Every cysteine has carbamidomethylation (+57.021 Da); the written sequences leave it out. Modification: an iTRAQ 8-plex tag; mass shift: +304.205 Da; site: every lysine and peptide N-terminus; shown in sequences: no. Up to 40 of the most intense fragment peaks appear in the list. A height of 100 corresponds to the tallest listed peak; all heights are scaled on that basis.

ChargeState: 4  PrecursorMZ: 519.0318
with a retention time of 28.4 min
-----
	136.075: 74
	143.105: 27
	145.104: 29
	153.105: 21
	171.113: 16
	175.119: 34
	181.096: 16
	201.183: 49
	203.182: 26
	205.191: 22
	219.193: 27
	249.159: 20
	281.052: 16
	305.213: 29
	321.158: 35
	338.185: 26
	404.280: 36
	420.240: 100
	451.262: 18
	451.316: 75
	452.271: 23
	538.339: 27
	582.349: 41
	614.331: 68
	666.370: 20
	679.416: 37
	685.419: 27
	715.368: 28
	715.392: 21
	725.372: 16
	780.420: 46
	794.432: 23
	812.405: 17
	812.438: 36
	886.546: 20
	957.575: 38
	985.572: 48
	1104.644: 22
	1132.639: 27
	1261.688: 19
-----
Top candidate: DIRPGAAFEPTYIYR, 0.99
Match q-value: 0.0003; Protein match: Ubiquitin carboxyl-terminal hydrolase (USP10, A0ABI7WIR1); Order not fixed by the main ion series: I2-A7
Assignments:
b(1)	420.24
imm Y	136.08
y(4)	614.33
b(7)	985.57
a(7)	957.58
y(6)	812.44
y(2)-NH3	321.16
y(1)	175.12
cleaved tag	305.21
y(5)	715.37
b(8)	1132.64
y(2)	338.19
y(6)-H2O	794.43
a(8)	1104.64
b(9)	1261.69
y(3)	451.26

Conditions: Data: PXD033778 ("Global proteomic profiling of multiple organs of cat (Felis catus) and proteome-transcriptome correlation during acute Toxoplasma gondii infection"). The sample was prepared from Felis catus. Protease for the digest: trypsin. The data come from TripleTOF 5600.